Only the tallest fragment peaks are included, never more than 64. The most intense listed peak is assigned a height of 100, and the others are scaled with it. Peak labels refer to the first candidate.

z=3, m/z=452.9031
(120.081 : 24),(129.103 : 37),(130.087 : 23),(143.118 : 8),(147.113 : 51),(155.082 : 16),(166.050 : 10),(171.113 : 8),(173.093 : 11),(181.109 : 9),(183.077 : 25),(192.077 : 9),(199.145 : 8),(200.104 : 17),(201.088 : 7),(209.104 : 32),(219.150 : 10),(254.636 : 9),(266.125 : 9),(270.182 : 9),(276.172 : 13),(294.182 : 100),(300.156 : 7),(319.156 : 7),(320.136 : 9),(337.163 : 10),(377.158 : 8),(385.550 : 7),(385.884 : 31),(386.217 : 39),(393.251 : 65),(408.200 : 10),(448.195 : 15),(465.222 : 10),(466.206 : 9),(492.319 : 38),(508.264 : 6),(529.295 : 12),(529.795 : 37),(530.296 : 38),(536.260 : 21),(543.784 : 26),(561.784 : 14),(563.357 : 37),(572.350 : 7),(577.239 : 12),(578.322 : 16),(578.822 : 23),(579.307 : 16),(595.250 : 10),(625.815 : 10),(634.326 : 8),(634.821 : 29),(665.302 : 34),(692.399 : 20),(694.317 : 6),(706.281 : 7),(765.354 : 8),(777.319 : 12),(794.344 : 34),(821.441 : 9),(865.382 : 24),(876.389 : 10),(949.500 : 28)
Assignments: 147.113 (y1+) | 294.182 (y2+) | 393.251 (y3+) | 492.319 (y4+) | 563.357 (y5+) | 692.399 (y6+) | 821.441 (y7+) | 949.500 (y9+) | 543.784 (y10++) | 579.307 (y11++) | 200.104 (b2+) | 408.200 (b4+) | 465.222 (b5+) | 536.260 (b6+) | 665.302 (b7+) | 794.344 (b8+) | 865.382 (b9+) | 129.103 (y1-H2O+) | 130.087 (y1-NH3+) | 276.172 (y2-H2O+) | 634.326 (y12-H2O++) | 634.821 (y12-NH3++) | 183.077 (b2-NH3+) | 448.195 (b5-NH3+) | 777.319 (b8-NH3+) | 508.264 (a6+) | 143.118 (int. AV-CO) | 171.113 (int. AV) | 173.093 (int. AE-CO) | 181.109 (int. AH-CO) | 199.145 (int. VV) | 201.088 (int. AE) | 209.104 (int. AH) | 266.125 (int. AHG) | 270.182 (int. AVV) | 300.156 (int. EAV) | 337.163 (int. QAH) | 120.081 (immonium F)
Candidate peptides:
- AQAHGAEEAVVFK: 99%
PTMs: none | Precursor error: +3.0 ppm | Bonds covered: 11 of 12 | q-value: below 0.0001 | Observed mass: 1355.687 Da | Stretches of unproven order: A1-Q2

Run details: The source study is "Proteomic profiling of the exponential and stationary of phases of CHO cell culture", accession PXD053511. Organism of origin: Cricetulus griseus. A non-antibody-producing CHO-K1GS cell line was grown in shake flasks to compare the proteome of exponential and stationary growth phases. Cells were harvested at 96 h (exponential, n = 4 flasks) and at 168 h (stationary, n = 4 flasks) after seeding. The sample: strain: CHO-K1GS (non-antibody producing); material: cell pellet; medium: CD FortiCHO with 4 mM L-glutamine; treatment: cycloheximide before harvest; dose: 100 µg/ml for 5 min; time: 96 h (exponential phase). Proteolytic enzyme: trypsin. MS instrument: Orbitrap Eclipse | fragmentation: HCD.